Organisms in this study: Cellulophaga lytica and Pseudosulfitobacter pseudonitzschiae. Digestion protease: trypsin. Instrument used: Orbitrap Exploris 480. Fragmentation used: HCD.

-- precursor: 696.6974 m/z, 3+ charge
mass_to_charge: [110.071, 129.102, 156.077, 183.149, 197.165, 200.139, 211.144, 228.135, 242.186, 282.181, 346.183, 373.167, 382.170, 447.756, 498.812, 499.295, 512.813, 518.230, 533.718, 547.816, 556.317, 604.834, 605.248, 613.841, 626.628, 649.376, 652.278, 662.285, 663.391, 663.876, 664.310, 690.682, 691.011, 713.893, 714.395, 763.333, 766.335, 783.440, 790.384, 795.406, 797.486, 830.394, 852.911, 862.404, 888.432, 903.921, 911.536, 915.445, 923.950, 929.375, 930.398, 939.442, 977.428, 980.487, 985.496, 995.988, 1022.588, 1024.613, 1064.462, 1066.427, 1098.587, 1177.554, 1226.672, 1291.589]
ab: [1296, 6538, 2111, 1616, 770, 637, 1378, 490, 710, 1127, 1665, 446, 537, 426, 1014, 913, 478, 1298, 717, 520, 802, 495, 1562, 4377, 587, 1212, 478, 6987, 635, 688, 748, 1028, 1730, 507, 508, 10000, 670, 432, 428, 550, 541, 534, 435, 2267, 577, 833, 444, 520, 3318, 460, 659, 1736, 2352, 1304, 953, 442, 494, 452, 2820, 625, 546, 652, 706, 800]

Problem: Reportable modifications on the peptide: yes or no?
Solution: No.

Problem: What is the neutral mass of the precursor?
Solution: (m/z − 1.00728) × 3 = 2087.070 Da.

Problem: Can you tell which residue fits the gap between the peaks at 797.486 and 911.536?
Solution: The gap is 114.050, which matches asparagine (N), residue mass 114.043.

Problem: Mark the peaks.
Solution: [(346.183, "y(3) +NGR"), (518.230, "y(5) +GD"), (662.285, "y(7) +GS"), (763.333, "y(8) +T"), (382.170, "y(8)^2+"), (862.404, "y(9) +V"), (977.428, "y(10) +D"), (1064.462, "y(11) +S"), (1177.554, "y(12) +L"), (1291.589, "y(13) +N"), (795.406, "y(16)^2+ +KGI"), (852.911, "y(17)^2+ +D"), (888.432, "y(18)^2+ +A"), (923.950, "y(19)^2+ +A"), (980.487, "y(20)^2+ +I"), (242.186, "b(2) +KI"), (499.295, "b(5) +AAD"), (797.486, "b(8) +KGI"), (911.536, "b(9) +N"), (1024.613, "b(10) +L"), (512.813, "b(10)^2+"), (1226.672, "b(12) +SD"), (613.841, "b(12)^2+"), (713.893, "b(14)^2+ +VT"), (373.167, "y(8)-18^2+"), (915.445, "y(19)-17^2+"), (447.756, "b(9)-17^2+"), (547.816, "b(11)-17^2+"), (604.834, "b(12)-18^2+"), (690.682, "precursor-18^3+"), (691.011, "precursor-17^3+"), (200.139, "int IN-28"), (228.135, "int IN"), (714.395, "b(14)^2+ isotope")]

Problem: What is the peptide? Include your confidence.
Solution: KIAADKGINLSDVTGSGDNGR
Reliability: secure, 99%
Not ruled out: n/a

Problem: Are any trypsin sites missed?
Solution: 2 (after K1 and K6).

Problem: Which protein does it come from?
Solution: Dihydrolipoamide acetyltransferase component of pyruvate dehydrogenase complex (Celly_2072, F0REB8, Cellulophaga lytica), residues 255 to 275.

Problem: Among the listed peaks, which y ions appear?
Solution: y3, y5, y7, y8, y9, y10, y11, y12, y13, y16, y17, y18, y19 and y20.